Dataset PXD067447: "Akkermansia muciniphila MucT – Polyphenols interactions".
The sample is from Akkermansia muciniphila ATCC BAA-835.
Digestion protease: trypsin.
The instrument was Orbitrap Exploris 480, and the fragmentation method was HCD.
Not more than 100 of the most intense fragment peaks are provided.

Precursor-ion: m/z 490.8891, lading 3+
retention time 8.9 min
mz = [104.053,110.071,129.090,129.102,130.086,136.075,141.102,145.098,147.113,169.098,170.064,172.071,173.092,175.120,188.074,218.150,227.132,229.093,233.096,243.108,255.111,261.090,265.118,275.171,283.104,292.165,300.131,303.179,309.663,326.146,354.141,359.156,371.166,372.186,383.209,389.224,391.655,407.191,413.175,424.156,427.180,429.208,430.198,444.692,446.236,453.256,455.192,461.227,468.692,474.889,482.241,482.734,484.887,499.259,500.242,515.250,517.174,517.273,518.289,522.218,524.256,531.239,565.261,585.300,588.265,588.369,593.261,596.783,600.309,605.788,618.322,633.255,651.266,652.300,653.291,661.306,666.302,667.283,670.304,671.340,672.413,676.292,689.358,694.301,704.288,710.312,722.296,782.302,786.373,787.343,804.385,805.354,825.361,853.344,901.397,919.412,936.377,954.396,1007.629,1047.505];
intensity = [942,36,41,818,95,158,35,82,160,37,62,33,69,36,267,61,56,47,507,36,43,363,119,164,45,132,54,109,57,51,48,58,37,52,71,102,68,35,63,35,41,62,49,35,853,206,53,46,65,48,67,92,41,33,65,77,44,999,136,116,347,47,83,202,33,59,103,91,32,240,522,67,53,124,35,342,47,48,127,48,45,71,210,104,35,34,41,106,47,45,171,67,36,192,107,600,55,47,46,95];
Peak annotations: imm. M (104.05) | y1-H2O (129.10) | y1-NH3 (130.09) | imm. Y (136.08) | int. AT-CO (145.10) | y1 (147.11) | int. GN (172.07) | int. AT (173.09) | y2 (218.15) | int. GNG (229.09) | a2 (233.10) | int. AGN (243.11) | b2 (261.09) | y3 (275.17) | int. YK (292.17) | int. AGNG (300.13) | y7++ (309.66) | int. KDD (359.16) | y4-NH3 (372.19) | b6++ (391.66) | int. YKD (407.19) | b3 (424.16) | y5-NH3 (429.21) | y5 (446.24) | b8-H2O++ (468.69) | p-H2O+++ (484.89) | y6-NH3 (500.24) | y11-H2O++ (515.25) | y6 (517.27) | int. YKDD (522.22) | y11++ (524.26) | y12-H2O++ (596.78) | y7-H2O (600.31) | y12++ (605.79) | y7 (618.32) | y13-H2O++ (661.31) | y13++ (670.30) | y8 (689.36) | b6 (782.30) | y9-H2O (786.37) | y9 (804.39) | b7 (853.34) | y10-H2O (901.40) | y10 (919.41) | b8-H2O (936.38) | b8 (954.40) | y11 (1047.51)
Peptide matches:
- MEYKDDATAGNGAK, probability 0.99
Monoisotopic mass: 1469.6457 Da
Precursor error: -0.1 ppm
Matched intensity: 73%
Cleavages seen: 12 of 13
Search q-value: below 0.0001
Source protein: Phosphoribosylaminoimidazole-succinocarboxamide synthase (purC, B2UP00)
Precursor neutral mass: 1469.645 Da